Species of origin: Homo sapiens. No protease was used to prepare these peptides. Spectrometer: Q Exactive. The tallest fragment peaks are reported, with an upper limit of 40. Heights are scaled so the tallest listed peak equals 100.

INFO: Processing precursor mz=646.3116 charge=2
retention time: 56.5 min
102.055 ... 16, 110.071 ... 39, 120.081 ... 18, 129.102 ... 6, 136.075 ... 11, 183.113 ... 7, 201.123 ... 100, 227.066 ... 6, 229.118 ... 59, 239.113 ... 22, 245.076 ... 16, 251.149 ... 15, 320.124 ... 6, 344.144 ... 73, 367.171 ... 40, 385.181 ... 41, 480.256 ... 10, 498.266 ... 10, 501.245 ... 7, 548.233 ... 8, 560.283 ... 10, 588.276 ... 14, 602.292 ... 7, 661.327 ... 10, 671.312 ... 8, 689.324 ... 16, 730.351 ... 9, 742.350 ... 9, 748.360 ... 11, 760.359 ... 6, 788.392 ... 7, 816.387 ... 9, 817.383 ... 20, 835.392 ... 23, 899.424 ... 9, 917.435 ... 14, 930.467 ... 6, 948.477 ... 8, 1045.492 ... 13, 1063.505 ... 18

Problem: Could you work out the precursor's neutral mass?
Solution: (m/z − 1.00728) × 2 = 1290.609 Da.

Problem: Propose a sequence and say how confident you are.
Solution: VEDLSSYLHTAG, probability 0.99

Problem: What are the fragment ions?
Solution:
- y4, 385.181
- y5, 498.266
- y6, 661.327
- y7, 748.360
- y8, 835.392
- y9, 948.477
- y10, 1063.505
- b2, 229.118
- b3, 344.144
- y4-18, 367.171
- y5-18, 480.256
- y7-18, 730.351
- y8-18, 817.383
- y9-18, 930.467
- y10-18, 1045.492
- a2, 201.123
- int ED-18, 227.066
- int HT, 239.113
- int ED, 245.076
- int LH, 251.149
- int SYLH, 501.245
- imm(E), 102.055
- imm(H), 110.071
- imm(Y), 136.075

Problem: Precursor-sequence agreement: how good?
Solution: Theoretical m/z = 646.3119, thus error = -0.4 ppm.

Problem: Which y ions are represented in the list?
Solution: y4, y5, y6, y7, y8, y9 and y10.